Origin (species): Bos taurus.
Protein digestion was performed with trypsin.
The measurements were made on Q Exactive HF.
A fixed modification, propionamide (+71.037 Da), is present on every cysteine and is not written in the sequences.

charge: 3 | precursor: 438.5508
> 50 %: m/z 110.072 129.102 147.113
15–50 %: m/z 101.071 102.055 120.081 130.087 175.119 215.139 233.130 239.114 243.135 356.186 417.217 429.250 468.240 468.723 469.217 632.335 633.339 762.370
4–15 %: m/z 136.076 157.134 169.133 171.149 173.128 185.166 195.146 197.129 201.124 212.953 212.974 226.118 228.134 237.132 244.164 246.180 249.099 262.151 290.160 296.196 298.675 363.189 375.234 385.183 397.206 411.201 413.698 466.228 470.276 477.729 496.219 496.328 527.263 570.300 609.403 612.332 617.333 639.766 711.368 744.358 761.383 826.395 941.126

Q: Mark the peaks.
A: y1 at 147.113 | y3 at 397.206 | y4 at 468.240 | y5(2+) at 298.675 | y6 at 711.368 | y6(2+) at 356.186 | y7 at 826.395 | y7(2+) at 413.698 | y8(2+) at 477.729 | y9(2+) at 527.263 | y1-H2O at 129.102 | y1-NH3 at 130.087 | y5-NH3(2+) at 290.160 | y8-H2O(2+) at 468.723 | y8-NH3(2+) at 469.217 | b2-CH4SO at 197.129 | b3-CH4SO at 296.196 | a2 at 233.130 | precursor-CH4SO(3+) at 417.217 | imm(Q) at 101.071 | imm(Y) at 136.076

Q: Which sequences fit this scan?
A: M[+15.9949]LVQN[+0.9840]DKASYK
How sure: 99%

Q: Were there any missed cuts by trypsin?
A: Missed sites: 1, after K7.

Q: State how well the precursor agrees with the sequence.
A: Compared with the calculated m/z (438.5517), the error amounts to -2.1 ppm.

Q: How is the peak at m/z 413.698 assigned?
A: The signal at m/z 413.698 corresponds to y7(2+), namely the last 7 residues (NDKASYK), charge 2+.

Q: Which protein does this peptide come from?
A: medium-chain acyl-CoA ligase (ACSM3, F1MES1), residues 332 to 342.